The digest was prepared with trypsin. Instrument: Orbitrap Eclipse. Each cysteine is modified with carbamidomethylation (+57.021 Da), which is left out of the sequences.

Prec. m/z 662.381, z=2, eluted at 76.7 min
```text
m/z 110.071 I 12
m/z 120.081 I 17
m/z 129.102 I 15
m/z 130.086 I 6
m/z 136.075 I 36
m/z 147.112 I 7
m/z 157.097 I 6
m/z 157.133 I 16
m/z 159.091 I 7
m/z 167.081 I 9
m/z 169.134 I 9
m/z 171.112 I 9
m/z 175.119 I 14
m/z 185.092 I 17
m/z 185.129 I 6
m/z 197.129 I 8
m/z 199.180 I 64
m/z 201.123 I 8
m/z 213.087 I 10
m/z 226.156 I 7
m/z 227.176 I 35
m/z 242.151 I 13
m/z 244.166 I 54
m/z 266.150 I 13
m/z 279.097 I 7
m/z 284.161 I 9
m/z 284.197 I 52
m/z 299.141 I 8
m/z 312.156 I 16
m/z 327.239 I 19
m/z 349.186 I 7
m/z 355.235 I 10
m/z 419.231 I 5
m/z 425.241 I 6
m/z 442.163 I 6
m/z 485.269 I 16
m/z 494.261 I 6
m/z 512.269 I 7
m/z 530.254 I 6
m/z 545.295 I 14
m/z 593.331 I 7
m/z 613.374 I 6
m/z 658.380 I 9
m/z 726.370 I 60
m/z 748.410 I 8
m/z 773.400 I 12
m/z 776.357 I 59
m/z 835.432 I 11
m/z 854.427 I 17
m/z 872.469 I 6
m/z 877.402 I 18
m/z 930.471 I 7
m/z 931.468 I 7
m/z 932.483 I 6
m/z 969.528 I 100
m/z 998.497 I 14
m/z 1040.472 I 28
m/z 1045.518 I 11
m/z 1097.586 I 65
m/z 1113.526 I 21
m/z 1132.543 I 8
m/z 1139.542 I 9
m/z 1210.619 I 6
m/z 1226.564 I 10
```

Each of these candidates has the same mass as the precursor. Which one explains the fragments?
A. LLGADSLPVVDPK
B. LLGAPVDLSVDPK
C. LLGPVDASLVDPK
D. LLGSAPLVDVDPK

Answer: B
Matches among the b and y ions: 8 for A, 12 for B, 6 for C and 5 for D.

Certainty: 0.99
Marked peaks: 129.102 = y(1)-H2O, 130.086 = y(1)-NH3, 147.112 = y(1), 169.134 = internal PV-CO, 171.112 = internal LG, 185.092 = internal DP-CO, 197.129 = internal PV, 199.180 = a(2), 201.123 = internal LS, 213.087 = internal DP, 226.156 = y(2)-H2O, 227.176 = b(2), 242.151 = internal LGA, 244.166 = y(2), 284.197 = b(3), 312.156 = internal PVD, 327.239 = a(4), 355.235 = b(4), 425.241 = internal PVDL, 485.269 = y(9)++, 512.269 = y(10)-NH3++, 545.295 = y(5), 658.380 = y(6), 773.400 = y(7), 872.469 = y(8), 969.528 = y(9), 1097.586 = y(11)